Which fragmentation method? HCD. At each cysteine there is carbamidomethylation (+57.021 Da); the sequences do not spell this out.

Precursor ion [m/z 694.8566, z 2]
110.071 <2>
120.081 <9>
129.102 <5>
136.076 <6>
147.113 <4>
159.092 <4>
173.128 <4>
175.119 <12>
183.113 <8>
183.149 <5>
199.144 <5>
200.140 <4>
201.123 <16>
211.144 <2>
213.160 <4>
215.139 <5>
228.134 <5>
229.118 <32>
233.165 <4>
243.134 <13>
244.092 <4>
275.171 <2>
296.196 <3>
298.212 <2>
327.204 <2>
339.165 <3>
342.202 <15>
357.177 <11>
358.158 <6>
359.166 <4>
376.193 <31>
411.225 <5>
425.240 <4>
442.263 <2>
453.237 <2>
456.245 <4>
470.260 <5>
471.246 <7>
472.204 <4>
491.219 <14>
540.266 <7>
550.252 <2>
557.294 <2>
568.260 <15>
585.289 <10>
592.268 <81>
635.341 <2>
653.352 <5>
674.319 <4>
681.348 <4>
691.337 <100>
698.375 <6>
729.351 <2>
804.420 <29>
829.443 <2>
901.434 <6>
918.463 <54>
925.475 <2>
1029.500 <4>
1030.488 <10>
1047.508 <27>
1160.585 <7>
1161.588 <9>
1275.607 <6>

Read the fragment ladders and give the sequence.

With a charge of 2+, the precursor at m/z 694.8566 amounts to 1387.699 Da as a neutral molecule.

Start at 19.018 (water plus a proton) and follow the y series from the C-terminus:
y1 175.119: +156.101 = R
y3 376.193: +201.074 = a gap consistent with N + S
y4 491.219: +115.026 = D
y5 592.268: +101.049 = T
y6 691.337: +99.069 = V
y7 804.420: +113.083 = L/I
y8 918.463: +114.043 = N
y9 1047.508: +129.045 = E
y10 1160.585: +113.077 = L/I
y11 1275.607: +115.022 = D
The whole peptide (MH+) lies 113.10 above the last y ion, matching L/I

Start at 1.007 (a proton) and follow the b series from the N-terminus:
b2 229.118: +228.111 = a gap consistent with D + L/I, or E + V, or M + P
b3 342.202: +113.084 = L/I
b4 471.246: +129.044 = E
b5 585.289: +114.043 = N
b6 698.375: +113.086 = L/I

Partial sequence: LDLENLVTD[gap 201.074]R. Any L could be I.

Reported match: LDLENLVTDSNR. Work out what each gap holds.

Gap 201.074 -> SN (201.075)
Whole peptide: calculated 1387.694 Da, measured 1387.699.

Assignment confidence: 99%
Annotation: 691.34 is y6+; 592.27 is y5+; 918.46 is y8+; 229.12 is b2+; 376.19 is y3+; 804.42 is y7+; 1047.51 is y9+; 201.12 is a2+; 342.20 is b3+; 568.26 is b5-NH3+; 491.22 is y4+; 243.13 is internal-LE; 175.12 is y1+; 357.18 is internal-LEN; 585.29 is b5+; 1030.49 is y9-NH3+; 1161.59 is y10+ M+1; 1160.59 is y10+; 471.25 is b4+; 358.16 is internal-DLE; 901.43 is y8-NH3+; 1275.61 is y11+; 698.38 is b6+; 215.14 is internal-LE-CO; 470.26 is internal-LENL; 228.13 is internal-NL; 213.16 is internal-LV; 1029.50 is y9-H2O+; 244.09 is internal-EN; 200.14 is internal-NL-CO; 359.17 is y3-NH3+; 472.20 is internal-DLEN; 681.35 is b6-NH3+; 456.25 is internal-ENLV; 339.17 is internal-LEN-H2O; 557.29 is a5+; 327.20 is internal-NLV; 453.24 is b4-H2O+